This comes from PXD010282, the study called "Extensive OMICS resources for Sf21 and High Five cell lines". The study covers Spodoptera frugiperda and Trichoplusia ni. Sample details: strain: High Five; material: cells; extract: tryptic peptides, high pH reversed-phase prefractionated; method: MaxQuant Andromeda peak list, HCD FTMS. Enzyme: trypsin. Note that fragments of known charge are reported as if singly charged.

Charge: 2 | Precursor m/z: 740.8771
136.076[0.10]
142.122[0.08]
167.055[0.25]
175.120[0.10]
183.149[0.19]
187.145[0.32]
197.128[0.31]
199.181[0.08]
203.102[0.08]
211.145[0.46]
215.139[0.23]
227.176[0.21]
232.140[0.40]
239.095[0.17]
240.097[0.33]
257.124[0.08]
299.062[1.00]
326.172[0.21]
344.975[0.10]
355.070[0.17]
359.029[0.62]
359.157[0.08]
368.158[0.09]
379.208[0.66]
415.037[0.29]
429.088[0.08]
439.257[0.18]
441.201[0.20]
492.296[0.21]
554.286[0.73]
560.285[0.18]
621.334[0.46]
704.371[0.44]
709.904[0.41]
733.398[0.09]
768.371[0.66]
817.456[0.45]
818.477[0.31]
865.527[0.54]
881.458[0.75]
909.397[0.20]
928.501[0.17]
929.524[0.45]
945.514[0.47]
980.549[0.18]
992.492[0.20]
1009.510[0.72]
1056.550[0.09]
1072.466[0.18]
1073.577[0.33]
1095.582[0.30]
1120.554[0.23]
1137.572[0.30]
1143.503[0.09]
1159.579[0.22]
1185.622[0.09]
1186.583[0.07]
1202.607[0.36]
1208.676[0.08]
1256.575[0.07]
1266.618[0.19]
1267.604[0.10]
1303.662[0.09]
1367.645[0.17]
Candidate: ITEQQLM(ox)EIFGR (prob. 0.99)
Calculated mass: 1479.7392 Da | Precursor error: +0.3 ppm | Bonds covered: 11 of 11 | Measured neutral mass: 1479.740 Da
Peak assignments: 881.458 = y7+ | 1009.510 = y8+ | 768.371 = y6+ | 379.208 = y3+ | 945.514 = y8-CH4SO+ | 621.334 = y5+ | 817.456 = y7-CH4SO+ | 704.371 = y6-CH4SO+ | 232.140 = y2+ | 1073.577 = y9-CH4SO+ | 187.145 = a2+ | 197.128 = b2-H2O+ | 1137.572 = y9+ | 1120.554 = y9-NH3+ | 215.139 = b2+ | 492.296 = y4+ | 326.172 = b3-H2O+ | 992.492 = y8-NH3+ | 1266.618 = y10+ | 560.285 = y9-H2O++ | 1367.645 = y11+ | 175.120 = y1+ | 1185.622 = b10-CH4SO+ | 1303.662 = y11-CH4SO+ | 359.157 = int. TEQ